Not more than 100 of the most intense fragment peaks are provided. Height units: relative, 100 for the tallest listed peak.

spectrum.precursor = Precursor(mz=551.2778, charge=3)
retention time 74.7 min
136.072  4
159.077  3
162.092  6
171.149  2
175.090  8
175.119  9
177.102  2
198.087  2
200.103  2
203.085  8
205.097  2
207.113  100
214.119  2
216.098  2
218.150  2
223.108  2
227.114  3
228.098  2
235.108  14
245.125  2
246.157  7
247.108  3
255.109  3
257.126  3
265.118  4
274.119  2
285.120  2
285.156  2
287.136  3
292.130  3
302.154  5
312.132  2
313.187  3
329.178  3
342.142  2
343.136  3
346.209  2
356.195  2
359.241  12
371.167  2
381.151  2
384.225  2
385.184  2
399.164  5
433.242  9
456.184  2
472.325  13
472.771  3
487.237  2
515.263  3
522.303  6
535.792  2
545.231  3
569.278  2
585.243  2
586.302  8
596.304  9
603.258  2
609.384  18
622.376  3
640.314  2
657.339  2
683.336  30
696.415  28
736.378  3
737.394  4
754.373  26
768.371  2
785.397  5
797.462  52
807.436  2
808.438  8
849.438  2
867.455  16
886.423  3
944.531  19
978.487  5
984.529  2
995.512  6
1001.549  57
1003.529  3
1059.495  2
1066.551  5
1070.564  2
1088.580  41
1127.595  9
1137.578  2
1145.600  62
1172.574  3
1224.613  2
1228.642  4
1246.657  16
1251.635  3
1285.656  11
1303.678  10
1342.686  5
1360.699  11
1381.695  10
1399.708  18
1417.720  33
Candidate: SFGGGTGSGFTSHLLAR 99%
Modified residues: none
Molecular formula: C72H110N22O23
Calculated monoisotopic mass: 1650.8114 Da
Matched intensity: 66%
Cleavages seen: 15 of 16
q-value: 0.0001
Protein match: Tubulin alpha chain (g.28704, A0A1B6G5S4)
Protein positions: 142-158
Precursor neutral mass: 1650.812 Da
Matched peaks: y1 175.119 | y2 246.157 | y3 359.241 | y4 472.325 | y5 609.384 | y6 696.415 | y7 797.462 | y8 944.531 | y8++ 472.771 | y9 1001.549 | y10 1088.580 | y11 1145.600 | y12 1246.657 | y13 1303.678 | y14 1360.699 | y15 1417.720 | b2 235.108 | b3 292.130 | y9-NH3 984.529 | y10-H2O++ 535.792 | y11-H2O 1127.595 | y12-H2O 1228.642 | y13-H2O 1285.656 | y14-H2O 1342.686 | y15-H2O 1399.708 | b3-H2O 274.119 | a2 207.113 | internal GT 159.077 | internal FG-CO 177.102 | internal GGT-H2O 198.087 | internal FG 205.097 | internal GGT 216.098

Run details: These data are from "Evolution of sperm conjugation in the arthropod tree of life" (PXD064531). Sample details: organism: Cuerna striata; material: spermatostyles (pooled from several males); extract: SDS-PAGE gel slice, in-gel tryptic digest; fraction: gel slice 3. The digestion used trypsin. Instrument of acquisition: Orbitrap Fusion Lumos.